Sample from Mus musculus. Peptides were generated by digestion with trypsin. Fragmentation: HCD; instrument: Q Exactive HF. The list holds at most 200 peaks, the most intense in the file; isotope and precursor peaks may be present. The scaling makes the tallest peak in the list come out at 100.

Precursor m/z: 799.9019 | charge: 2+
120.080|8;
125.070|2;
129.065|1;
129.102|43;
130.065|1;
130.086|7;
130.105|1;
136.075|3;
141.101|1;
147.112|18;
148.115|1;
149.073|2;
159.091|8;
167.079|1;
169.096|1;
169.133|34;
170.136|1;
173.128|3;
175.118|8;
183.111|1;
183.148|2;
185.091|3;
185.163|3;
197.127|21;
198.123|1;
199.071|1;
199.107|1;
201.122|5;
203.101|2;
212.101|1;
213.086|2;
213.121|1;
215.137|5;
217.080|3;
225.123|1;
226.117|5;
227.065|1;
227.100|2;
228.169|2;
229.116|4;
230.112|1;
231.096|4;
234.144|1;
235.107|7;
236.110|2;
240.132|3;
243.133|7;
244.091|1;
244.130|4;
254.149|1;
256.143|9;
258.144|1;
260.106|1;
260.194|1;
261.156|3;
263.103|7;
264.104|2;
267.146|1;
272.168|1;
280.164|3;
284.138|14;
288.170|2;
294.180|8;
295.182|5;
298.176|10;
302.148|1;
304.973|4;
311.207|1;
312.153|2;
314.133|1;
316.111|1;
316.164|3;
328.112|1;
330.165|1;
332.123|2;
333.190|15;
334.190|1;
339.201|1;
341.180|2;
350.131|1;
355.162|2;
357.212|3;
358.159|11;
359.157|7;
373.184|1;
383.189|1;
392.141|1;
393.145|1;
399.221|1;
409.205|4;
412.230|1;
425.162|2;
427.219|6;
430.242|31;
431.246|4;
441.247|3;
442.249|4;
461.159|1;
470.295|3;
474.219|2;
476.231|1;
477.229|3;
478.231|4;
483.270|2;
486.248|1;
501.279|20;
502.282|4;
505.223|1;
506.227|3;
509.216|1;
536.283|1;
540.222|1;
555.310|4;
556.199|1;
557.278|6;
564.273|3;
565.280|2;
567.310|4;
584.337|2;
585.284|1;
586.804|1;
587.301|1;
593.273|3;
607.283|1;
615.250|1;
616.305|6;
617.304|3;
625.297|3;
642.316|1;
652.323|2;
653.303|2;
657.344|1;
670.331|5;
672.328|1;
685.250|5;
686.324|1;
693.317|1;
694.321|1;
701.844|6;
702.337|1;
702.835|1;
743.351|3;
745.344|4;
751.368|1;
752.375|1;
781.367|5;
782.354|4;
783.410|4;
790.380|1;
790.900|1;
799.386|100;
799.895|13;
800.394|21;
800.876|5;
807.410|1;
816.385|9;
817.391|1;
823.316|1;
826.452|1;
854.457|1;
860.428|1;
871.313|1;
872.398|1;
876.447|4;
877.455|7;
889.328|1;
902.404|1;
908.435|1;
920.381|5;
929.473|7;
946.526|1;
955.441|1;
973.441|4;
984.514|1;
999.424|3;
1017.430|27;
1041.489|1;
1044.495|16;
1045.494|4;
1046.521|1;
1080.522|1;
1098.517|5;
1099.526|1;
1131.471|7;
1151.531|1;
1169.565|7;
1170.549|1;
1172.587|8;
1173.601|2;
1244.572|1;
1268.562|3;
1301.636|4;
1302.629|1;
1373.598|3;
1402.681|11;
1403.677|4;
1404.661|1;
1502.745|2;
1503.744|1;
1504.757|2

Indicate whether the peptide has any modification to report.
Negative.

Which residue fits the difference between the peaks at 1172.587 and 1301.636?
A gap of 129.049 fits glutamate (E), residue mass 129.043.

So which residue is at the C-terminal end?
Lysine (K)

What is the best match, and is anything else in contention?
- PVTEKDLAEDAPWK	99%

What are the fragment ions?
y1 = 147.112; y2 = 333.190; y3 = 430.242; y4 = 501.279; y5 = 616.305; y6 = 745.344; y7 = 816.385; y8 = 929.473; y9 = 1044.495; y10 = 1172.587; y10(2+) = 586.804; y11 = 1301.636; y12 = 1402.681; y12(2+) = 701.844; y13(2+) = 751.368; b2 = 197.127; b3 = 298.176; b4 = 427.219; b5 = 555.310; b6 = 670.331; b8 = 854.457; b10 = 1098.517; b11 = 1169.565; b11(2+) = 585.284; y1-H2O = 129.102; y1-NH3 = 130.086; y2-NH3 = 316.164; y3-H2O = 412.230; y4-H2O = 483.270; y11-H2O(2+) = 642.316; b3-H2O = 280.164; b4-H2O = 409.205; b6-H2O = 652.323; b6-NH3 = 653.303; b10-H2O = 1080.522; b12-NH3(2+) = 625.297; a2 = 169.133; a4 = 399.221; p-H2O(2+) = 790.900; internal-AP-CO = 141.101; internal-AP = 169.096; internal-VT-CO = 173.128; internal-VT-H2O = 183.111; internal-VT = 201.122; internal-TE-CO = 203.101; internal-TE-H2O = 213.086; internal-DL = 229.116; internal-TE = 231.096; internal-EK-H2O = 240.132; internal-KD = 244.130; internal-PW-CO = 256.143; internal-EK = 258.144; internal-PW = 284.138; internal-VTE-H2O = 312.153; internal-AED = 316.111; internal-VTE = 330.165; internal-KDL = 357.212; internal-TEKD = 474.219; immonium W = 159.091; y1-H2O isotope = 130.105; y1 isotope = 148.115; a2 isotope = 170.136; y3 isotope = 431.246; y4 isotope = 502.282; y5 isotope = 617.304; y7 isotope = 817.391; y9 isotope = 1045.494; b10 isotope = 1099.526; y11 isotope = 1302.629; y12 isotope = 1403.677

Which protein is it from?
Filamin-B (Flnb, Q80X90), residues 2 to 15.

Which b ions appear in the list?
b2, b3, b4, b5, b6, b8, b10 and b11.